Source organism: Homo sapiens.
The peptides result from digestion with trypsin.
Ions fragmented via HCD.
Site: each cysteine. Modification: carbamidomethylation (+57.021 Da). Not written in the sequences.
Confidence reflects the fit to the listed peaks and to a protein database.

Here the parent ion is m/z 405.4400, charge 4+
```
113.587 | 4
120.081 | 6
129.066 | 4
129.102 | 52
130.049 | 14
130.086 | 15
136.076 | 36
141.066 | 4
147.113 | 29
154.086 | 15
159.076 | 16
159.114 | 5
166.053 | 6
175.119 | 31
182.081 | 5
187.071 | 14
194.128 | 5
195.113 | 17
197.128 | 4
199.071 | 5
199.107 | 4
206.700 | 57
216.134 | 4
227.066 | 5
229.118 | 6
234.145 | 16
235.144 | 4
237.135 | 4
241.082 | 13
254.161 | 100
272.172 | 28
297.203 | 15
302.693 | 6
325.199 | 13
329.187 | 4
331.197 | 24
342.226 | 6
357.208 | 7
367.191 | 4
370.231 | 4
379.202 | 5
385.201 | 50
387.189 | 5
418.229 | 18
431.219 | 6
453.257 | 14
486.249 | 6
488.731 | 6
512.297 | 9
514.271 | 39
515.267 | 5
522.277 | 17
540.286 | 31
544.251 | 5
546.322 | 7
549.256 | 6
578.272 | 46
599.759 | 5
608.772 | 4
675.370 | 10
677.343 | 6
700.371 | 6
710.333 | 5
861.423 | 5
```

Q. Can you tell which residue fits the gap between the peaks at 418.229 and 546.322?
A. Taking the difference yields 128.093, in agreement with lysine (K), residue mass 128.095.

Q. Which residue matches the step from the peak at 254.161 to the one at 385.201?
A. Here the gap is 131.040, a match for methionine (M) with its residue mass of 131.040.

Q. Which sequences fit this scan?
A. RPMEEDGEEKSPSK, probability 99%

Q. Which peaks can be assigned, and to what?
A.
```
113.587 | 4 unassigned
120.081 | 6 unassigned
129.066 | 4 unassigned
129.102 | 52 y1-18
130.049 | 14 unassigned
130.086 | 15 y1-17
136.076 | 36 unassigned
141.066 | 4 unassigned
147.113 | 29 y1
154.086 | 15 unassigned
159.076 | 16 unassigned
159.114 | 5 unassigned
166.053 | 6 unassigned
175.119 | 31 unassigned
182.081 | 5 unassigned
187.071 | 14 unassigned
194.128 | 5 unassigned
195.113 | 17 unassigned
197.128 | 4 unassigned
199.071 | 5 unassigned
199.107 | 4 unassigned
206.700 | 57 unassigned
216.134 | 4 y2-18
227.066 | 5 unassigned
229.118 | 6 unassigned
234.145 | 16 y2
235.144 | 4 unassigned
237.135 | 4 b2-17
241.082 | 13 unassigned
254.161 | 100 b2
272.172 | 28 unassigned
297.203 | 15 unassigned
302.693 | 6 unassigned
325.199 | 13 unassigned
329.187 | 4 unassigned
331.197 | 24 y3
342.226 | 6 unassigned
357.208 | 7 a3
367.191 | 4 b3-18
370.231 | 4 unassigned
379.202 | 5 unassigned
385.201 | 50 b3
387.189 | 5 internal EEK
418.229 | 18 y4
431.219 | 6 y8^2+
453.257 | 14 unassigned
486.249 | 6 unassigned
488.731 | 6 y9^2+
512.297 | 9 unassigned
514.271 | 39 unassigned
515.267 | 5 unassigned
522.277 | 17 unassigned
540.286 | 31 unassigned
544.251 | 5 y10-18^2+
546.322 | 7 y5
549.256 | 6 unassigned
578.272 | 46 unassigned
599.759 | 5 unassigned
608.772 | 4 y11-18^2+
675.370 | 10 y6
677.343 | 6 unassigned
700.371 | 6 unassigned
710.333 | 5 unassigned
861.423 | 5 y8
```

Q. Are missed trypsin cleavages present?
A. 1 found, after K10.

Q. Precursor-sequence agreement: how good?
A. Against the calculated m/z of 405.4399, the error is +0.3 ppm.